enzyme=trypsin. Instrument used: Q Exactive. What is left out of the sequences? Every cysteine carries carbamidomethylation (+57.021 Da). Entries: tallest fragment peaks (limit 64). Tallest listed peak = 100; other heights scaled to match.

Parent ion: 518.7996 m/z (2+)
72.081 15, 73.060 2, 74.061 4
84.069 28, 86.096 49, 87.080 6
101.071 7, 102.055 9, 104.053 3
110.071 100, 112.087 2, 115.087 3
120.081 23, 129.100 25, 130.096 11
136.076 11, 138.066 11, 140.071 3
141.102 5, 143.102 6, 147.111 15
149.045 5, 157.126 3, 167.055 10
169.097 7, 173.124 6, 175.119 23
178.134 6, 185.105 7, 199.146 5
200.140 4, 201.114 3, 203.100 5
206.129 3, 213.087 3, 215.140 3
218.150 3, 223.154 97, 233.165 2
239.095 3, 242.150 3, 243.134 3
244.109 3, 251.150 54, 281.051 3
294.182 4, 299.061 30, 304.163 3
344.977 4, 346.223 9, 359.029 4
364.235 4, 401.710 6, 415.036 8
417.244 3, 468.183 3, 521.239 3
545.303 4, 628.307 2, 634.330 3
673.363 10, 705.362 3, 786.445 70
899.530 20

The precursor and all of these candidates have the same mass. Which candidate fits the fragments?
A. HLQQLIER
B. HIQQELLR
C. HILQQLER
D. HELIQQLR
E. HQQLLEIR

Option C. Matched fragment ions of the b and y series: 6 for A, 4 for B, 9 for C, 2 for D and 3 for E.

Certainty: almost certain
Peaks accounted for:
ion	m/z
imm(L/I)	86.096
imm(Q)	101.071
imm(E)	102.055
imm(H)	110.071
imm(R-NH3)	112.087
y_1	175.119
internal LE-CO	215.140
a_2	223.154
internal LQ	242.150
internal LE	243.134
b_2	251.150
y_2	304.163
b_3-H2O	346.223
b_3	364.235
y_3	417.244
y_4	545.303
y_5	673.363
y_6	786.445
y_7	899.530